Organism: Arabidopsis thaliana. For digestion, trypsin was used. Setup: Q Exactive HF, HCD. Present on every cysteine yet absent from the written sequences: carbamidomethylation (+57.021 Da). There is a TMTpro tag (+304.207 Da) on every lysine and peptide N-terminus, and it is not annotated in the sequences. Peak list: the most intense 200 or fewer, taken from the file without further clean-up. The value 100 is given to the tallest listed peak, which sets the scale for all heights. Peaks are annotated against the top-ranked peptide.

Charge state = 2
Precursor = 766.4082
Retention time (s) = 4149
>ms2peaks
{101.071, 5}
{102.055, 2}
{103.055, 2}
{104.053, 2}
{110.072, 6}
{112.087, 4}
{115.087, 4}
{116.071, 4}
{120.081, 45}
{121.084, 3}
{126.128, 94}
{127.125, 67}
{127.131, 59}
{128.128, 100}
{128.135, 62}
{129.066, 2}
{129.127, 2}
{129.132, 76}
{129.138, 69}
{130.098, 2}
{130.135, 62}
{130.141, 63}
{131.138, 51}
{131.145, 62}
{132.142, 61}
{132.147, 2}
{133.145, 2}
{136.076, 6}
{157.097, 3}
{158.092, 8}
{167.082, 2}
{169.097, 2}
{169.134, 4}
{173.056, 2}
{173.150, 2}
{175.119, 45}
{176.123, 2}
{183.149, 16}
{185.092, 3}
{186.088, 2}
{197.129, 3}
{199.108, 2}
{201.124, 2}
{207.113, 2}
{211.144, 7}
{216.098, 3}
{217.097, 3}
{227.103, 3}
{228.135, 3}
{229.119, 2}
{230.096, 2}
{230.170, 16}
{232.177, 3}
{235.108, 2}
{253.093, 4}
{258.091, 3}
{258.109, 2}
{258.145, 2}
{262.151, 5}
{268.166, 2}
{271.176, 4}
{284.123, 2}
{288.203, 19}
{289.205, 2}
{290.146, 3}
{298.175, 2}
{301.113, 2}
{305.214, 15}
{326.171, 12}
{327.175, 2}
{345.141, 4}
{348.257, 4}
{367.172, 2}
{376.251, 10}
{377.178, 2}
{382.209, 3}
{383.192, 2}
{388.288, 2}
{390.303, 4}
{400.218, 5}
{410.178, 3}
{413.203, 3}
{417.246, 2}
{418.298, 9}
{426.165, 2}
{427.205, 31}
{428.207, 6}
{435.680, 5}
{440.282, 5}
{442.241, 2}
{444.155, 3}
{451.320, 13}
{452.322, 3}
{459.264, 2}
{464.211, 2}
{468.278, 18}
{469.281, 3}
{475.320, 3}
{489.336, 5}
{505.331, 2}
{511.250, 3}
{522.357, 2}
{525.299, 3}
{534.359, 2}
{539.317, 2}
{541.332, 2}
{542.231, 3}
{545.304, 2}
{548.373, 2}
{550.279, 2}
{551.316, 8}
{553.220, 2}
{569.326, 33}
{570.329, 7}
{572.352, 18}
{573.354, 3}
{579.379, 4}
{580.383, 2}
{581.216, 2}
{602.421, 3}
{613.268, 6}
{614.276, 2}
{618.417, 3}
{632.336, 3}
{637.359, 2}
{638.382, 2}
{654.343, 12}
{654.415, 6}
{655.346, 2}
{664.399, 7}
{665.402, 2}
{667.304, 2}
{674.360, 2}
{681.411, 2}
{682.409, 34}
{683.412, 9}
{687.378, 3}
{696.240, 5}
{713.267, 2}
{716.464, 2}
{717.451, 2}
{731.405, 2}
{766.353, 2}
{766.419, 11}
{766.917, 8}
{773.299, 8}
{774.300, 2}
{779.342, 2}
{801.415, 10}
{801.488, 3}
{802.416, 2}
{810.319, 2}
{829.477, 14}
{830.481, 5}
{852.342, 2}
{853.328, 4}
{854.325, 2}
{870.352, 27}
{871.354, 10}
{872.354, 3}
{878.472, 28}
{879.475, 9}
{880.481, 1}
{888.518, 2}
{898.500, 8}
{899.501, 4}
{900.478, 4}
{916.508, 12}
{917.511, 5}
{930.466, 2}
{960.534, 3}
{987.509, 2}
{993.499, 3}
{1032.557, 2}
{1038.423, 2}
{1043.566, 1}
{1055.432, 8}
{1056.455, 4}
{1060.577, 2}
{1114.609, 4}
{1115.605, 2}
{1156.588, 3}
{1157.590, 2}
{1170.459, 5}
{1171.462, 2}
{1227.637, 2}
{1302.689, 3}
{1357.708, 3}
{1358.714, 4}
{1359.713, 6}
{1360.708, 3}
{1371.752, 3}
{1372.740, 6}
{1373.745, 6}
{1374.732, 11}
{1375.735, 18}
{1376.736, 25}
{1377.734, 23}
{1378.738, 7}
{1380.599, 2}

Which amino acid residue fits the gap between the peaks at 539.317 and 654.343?
Gap: 115.026 | Match: aspartate (D) | Residue mass: 115.027

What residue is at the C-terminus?
Arginine, R.

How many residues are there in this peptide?
Length: 10 residues.

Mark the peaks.
m/z 175.119: y1
m/z 288.203: y2
m/z 417.246: y3
m/z 545.304: y4
m/z 632.336: y5
m/z 731.405: y6
m/z 878.472: y7
m/z 993.499: y8
m/z 376.251: b1
m/z 539.317: b2
m/z 654.343: b3
m/z 801.415: b4
m/z 900.478: b5
m/z 987.509: b6
m/z 1357.708: b9
m/z 158.092: y1-NH3
m/z 271.176: y2-NH3
m/z 400.218: y3-NH3
m/z 348.257: a1
m/z 345.141: internal SQE
m/z 426.165: internal YDF
m/z 101.071: imm(Q)
m/z 102.055: imm(E)
m/z 112.087: imm(R-NH3)
m/z 120.081: imm(F)
m/z 136.076: imm(Y)
m/z 305.214: whole tag
m/z 126.128: reporter
m/z 127.125: reporter
m/z 127.131: reporter
m/z 128.128: reporter
m/z 128.135: reporter
m/z 129.127: reporter
m/z 129.132: reporter
m/z 129.138: reporter
m/z 130.135: reporter
m/z 130.141: reporter
m/z 131.138: reporter
m/z 131.145: reporter
m/z 132.142: reporter
m/z 132.147: reporter
m/z 133.145: reporter
m/z 121.084: imm(F) M+1
m/z 176.123: y1 M+1
m/z 289.205: y2 M+1
m/z 655.346: b3 M+1
m/z 802.416: b4 M+1
m/z 879.475: y7 M+1
m/z 880.481: y7 M+2
m/z 1358.714: b9 M+1
m/z 1359.713: b9 M+2
m/z 1360.708: b9 M+3

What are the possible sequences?
AYDFVSQEIR (99%)
Looks chimeric with: LALNEDLNIGR (2+, m/z 766.44): b2 489.336, y5 572.352, b3 602.421, y6 687.378, b4 716.464, y8 930.466, b6 960.534